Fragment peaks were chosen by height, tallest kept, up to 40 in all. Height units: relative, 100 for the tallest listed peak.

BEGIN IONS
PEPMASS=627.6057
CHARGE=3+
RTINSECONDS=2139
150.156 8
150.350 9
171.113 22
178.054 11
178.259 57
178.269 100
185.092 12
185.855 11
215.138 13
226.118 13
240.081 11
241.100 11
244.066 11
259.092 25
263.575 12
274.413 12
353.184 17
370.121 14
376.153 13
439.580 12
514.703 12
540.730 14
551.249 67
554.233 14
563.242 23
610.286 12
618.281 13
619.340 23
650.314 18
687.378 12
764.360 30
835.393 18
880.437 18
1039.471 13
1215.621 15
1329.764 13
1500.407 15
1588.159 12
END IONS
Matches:
  AVEEEEEETANVGMSEK	highly likely
Elemental formula: C75H121N19O35S
Monoisotopic mass: 1879.7993 Da
Precursor mass error: -2.1 ppm
Intensity explained: 21%
Backbone bonds with an ion: 5 of 16
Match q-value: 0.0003
Protein match: Microtubule associated protein 1A (MAP1A, A0A096NSP2)
Protein positions: 937-953
Neutral mass: 1879.795 Da
Matched peaks: {"b2": 171.113, "y5": 551.249, "y6": 650.314, "y7": 764.360, "y8": 835.393}

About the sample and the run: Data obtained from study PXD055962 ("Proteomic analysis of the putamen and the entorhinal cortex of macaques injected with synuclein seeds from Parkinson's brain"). Sample conditions: organism: Papio (baboon). The enzyme used for digestion was trypsin. Recorded with HCD fragmentation (instrument: Orbitrap Fusion Lumos).